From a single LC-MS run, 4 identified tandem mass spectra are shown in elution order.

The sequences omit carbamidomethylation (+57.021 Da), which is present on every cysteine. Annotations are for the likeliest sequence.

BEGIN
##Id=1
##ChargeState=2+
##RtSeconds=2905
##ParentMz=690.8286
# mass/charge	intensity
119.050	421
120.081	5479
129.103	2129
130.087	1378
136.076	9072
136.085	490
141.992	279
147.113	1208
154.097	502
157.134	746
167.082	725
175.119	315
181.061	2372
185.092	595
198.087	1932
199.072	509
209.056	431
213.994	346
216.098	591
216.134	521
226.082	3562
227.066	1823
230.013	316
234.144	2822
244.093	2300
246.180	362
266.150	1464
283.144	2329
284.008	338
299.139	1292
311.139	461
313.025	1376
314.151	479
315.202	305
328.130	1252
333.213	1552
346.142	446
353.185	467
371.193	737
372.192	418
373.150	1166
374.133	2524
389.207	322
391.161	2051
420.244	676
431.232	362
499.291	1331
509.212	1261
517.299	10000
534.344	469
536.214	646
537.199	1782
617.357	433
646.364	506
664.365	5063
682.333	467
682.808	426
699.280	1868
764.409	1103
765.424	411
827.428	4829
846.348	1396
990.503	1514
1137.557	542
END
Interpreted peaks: 147.113 is y(1); 234.144 is y(2); 333.213 is y(3); 420.244 is y(4); 517.299 is y(5); 664.365 is y(6); 827.428 is y(7); 1137.557 is y(9); 244.093 is b(2); 391.161 is b(3); 129.103 is y(1)-H2O; 130.087 is y(1)-NH3; 216.134 is y(2)-H2O; 315.202 is y(3)-H2O; 499.291 is y(5)-H2O; 226.082 is b(2)-H2O; 227.066 is b(2)-NH3; 373.150 is b(3)-H2O; 374.133 is b(3)-NH3; 536.214 is b(4)-H2O; 537.199 is b(4)-NH3; 699.280 is b(5)-H2O; 846.348 is b(6)-H2O; 216.098 is a(2); 167.082 is internal PS-H2O; 185.092 is internal PS; 283.144 is internal FY-CO; 311.139 is internal FY; 371.193 is internal PSVS; 120.081 is F immonium; 136.076 is Y immonium
Match: QDFYYFPSVSK (99%)
Molecular formula: C67H89N13O19 | Matched intensity: 75%

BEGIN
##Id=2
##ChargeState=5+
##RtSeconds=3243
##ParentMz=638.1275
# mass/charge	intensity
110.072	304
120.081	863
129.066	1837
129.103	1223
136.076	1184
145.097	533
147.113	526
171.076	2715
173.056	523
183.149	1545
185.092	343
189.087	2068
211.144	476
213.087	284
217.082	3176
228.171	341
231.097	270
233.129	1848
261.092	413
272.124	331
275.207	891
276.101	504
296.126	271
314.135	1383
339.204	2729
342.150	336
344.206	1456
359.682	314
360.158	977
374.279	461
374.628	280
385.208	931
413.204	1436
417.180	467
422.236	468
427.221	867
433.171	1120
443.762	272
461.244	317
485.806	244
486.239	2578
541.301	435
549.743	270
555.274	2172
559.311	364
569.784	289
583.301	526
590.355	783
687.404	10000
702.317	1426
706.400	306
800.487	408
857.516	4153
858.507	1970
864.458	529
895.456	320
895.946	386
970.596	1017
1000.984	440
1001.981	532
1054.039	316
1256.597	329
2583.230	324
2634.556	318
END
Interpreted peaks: 147.113 is y(1); 275.207 is y(2); 374.279 is y(3); 590.355 is y(5); 687.404 is y(6); 344.206 is y(6)(2+); 800.487 is y(7); 857.516 is y(8); 970.596 is y(9); 485.806 is y(9)(2+); 864.458 is y(16)(2+); 217.082 is b(2); 314.135 is b(3); 427.221 is b(4); 555.274 is b(5); 702.317 is b(6); 129.103 is y(1)-H2O; 296.126 is b(3)-H2O; 189.087 is a(2); 129.066 is internal AG; 173.056 is internal GD; 183.149 is internal PI-CO; 185.092 is internal PS; 211.144 is internal PI; 213.087 is internal DP; 228.171 is internal VK; 231.097 is internal TE; 272.124 is internal GDV; 276.101 is internal QM(ox); 339.204 is internal PIQ; 385.208 is internal GDVL; 413.204 is internal PSEV; 433.171 is internal PYGD; 486.239 is internal PIQM(ox); 541.301 is internal PSEVK; 110.072 is H immonium; 120.081 is F immonium; 136.076 is Y immonium
Match: TDPIQM(ox)PYGDVLIHAGDFTELGLPSEVKK (99%)
Molecular formula: C143H224N34O46S | Matched intensity: 77%

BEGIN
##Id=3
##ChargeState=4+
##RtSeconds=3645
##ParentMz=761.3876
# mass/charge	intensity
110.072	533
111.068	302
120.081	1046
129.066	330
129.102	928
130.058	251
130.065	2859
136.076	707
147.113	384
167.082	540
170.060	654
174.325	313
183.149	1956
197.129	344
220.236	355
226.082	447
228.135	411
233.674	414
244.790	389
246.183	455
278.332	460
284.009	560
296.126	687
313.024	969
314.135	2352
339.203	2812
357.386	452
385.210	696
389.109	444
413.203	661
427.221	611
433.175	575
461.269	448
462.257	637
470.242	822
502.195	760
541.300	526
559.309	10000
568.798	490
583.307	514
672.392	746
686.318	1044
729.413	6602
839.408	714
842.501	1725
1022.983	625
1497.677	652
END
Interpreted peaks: 147.113 is y(1); 246.183 is y(2); 462.257 is y(4); 559.309 is y(5); 672.392 is y(6); 729.413 is y(7); 842.501 is y(8); 314.135 is b(3); 427.221 is b(4); 686.318 is b(6); 129.102 is y(1)-H2O; 541.300 is y(5)-H2O; 296.126 is b(3)-H2O; 129.066 is internal AG; 339.203 is internal PIQ; 385.210 is internal GDVL; 413.203 is internal PSEV; 433.175 is internal PYGD; 470.242 is internal PIQM; 110.072 is H immonium; 120.081 is F immonium; 136.076 is Y immonium
Match: TDPIQMPYGDVLIHAGDFTELGLPSEVK (90%)
Molecular formula: C137H212N32O44S | Matched intensity: 68%

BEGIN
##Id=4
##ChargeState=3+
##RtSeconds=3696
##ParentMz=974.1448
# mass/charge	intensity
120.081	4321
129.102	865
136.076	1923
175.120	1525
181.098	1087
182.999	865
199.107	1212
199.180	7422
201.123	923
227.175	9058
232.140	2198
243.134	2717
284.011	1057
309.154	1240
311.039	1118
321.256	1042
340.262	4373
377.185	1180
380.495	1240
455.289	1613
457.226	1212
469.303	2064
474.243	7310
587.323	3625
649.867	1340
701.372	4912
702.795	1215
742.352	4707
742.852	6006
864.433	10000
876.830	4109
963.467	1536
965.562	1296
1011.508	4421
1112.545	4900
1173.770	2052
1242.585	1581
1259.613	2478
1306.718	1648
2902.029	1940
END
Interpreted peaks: 175.120 is y(1); 232.140 is y(2); 474.243 is y(4); 587.323 is y(5); 701.372 is y(6); 864.433 is y(7); 1011.508 is y(8); 1112.545 is y(9); 1259.613 is y(10); 227.175 is b(2); 340.262 is b(3); 469.303 is b(4); 1242.585 is y(10)-NH3; 199.180 is a(2); 181.098 is internal PT-H2O; 199.107 is internal PT; 243.134 is internal IE; 455.289 is internal IIEV; 120.081 is F immonium; 136.076 is Y immonium
Match: LIIEVDEYSSNPTQAFTFYNINQGR as its M+1 isotope (90%)
Molecular formula: C131H195N33O43 | Matched intensity: 68%

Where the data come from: Sample: Homo sapiens. enzyme=trypsin. Fragmentation | HCD.